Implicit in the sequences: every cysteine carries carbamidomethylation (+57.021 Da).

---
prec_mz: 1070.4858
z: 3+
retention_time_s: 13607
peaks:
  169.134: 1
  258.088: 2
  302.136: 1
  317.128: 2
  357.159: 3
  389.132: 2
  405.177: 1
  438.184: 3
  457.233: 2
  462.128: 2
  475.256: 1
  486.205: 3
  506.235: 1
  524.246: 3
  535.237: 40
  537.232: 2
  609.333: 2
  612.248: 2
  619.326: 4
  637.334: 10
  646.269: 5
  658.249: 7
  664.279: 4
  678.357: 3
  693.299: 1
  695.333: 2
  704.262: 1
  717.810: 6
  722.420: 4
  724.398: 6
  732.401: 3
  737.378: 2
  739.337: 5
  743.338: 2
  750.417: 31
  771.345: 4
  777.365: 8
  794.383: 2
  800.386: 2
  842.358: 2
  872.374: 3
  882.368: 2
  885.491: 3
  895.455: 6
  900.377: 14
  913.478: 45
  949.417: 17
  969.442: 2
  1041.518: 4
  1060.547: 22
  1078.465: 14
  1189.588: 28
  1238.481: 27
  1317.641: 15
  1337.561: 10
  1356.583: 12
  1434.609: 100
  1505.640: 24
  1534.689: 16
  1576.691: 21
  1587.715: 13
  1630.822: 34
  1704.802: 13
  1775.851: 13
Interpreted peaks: y3 = 438.184, y4 = 535.237, y5 = 664.279, y6 = 777.365, y8 = 949.417, y9 = 1078.465, y10 = 1238.481, y11 = 1337.561, y12 = 1434.609, y12 2+ = 717.810, y13 = 1505.640, y14 = 1576.691, b5 = 524.246, b6 = 637.334, b7 = 750.417, b8 = 913.478, b9 = 1060.547, b10 = 1189.588, b11 = 1317.641, b12 2+ = 739.337, b13 = 1534.689, b15 = 1704.802, b16 = 1775.851, y5-H2O = 646.269, b5-H2O = 506.235, b6-H2O = 619.326, b7-H2O = 732.401, b8-H2O = 895.455, a6 = 609.333, a7 = 722.420, internal CGV = 317.128, internal PVC = 357.159, internal PCM = 389.132, internal FEQ = 405.177, internal CEGD = 462.128, internal PVCE = 486.205, internal PVCEGD = 658.249
Possible sequences:
- HDIGTLLYFEQCGVAAPVCEGDLEPCMK: very strong, 99%
Formula: C138H213N35O45S4; Precursor mass error: +0.6 ppm; Share of listed intensity explained: 81%; Bonds covered: 20 of 27; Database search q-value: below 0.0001; Protein: Brf1p family coiled coil protein (BN1205_023200, B9PGI8); Protein positions: 384-411

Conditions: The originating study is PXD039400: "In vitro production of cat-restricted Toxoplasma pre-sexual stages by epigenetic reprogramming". Species listed for the study: Homo sapiens and Toxoplasma gondii RH. Sample details: strain: RH AP2XII-1 mAID / AP2XI-2 mAID; material: infected human foreskin fibroblast cells; genotype: AP2XII-1 and AP2XI-2 conditional double knockdown (auxin-inducible degron); treatment: indole-3-acetic acid (AP2 depletion); time: 48 h; medium: DMEM with 10% fetal bovine serum. Digestion enzyme: trypsin. The spectra were recorded on Q Exactive HF.